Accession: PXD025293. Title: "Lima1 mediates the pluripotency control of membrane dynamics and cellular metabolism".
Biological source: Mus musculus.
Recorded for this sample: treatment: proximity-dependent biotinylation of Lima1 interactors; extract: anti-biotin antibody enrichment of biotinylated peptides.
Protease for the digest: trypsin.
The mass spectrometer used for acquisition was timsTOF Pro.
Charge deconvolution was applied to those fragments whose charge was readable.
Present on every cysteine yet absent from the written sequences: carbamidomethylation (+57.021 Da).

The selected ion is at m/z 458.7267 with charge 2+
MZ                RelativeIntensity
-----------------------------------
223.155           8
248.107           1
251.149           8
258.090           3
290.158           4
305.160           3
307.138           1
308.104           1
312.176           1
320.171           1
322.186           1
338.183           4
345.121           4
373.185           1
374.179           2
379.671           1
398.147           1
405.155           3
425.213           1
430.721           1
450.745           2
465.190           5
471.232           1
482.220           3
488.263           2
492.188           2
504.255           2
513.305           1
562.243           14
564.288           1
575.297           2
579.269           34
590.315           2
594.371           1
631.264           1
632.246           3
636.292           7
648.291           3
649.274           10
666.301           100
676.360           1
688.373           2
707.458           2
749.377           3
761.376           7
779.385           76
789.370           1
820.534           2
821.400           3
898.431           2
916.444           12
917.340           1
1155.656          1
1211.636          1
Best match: HLSPCFR
Estimated confidence: almost certain
Modified residues: only the fixed ones
Formula: C40H61N13O10S
Calculated mass: 915.4385 Da
Precursor error: +0.4 ppm
Backbone bonds with an ion: 5 of 6
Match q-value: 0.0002
Measured neutral mass: 915.439 Da
Termini: one end was not made by the enzyme
Ion assignments: {"223.155": "a2", "251.149": "b2", "258.090": "int(PC)", "305.160": "y2-NH3", "308.104": "int(CF)", "320.171": "b3-H2O", "322.186": "y2", "338.183": "b3", "345.121": "int(SPC)", "405.155": "int(PCF)", "465.190": "y3-NH3", "482.220": "y3", "492.188": "int(SPCF)", "562.243": "y4-NH3", "579.269": "y4", "648.291": "y5-H2O", "649.274": "y5-NH3", "666.301": "y5", "761.376": "y6-H2O", "779.385": "y6", "916.444": "precursor"}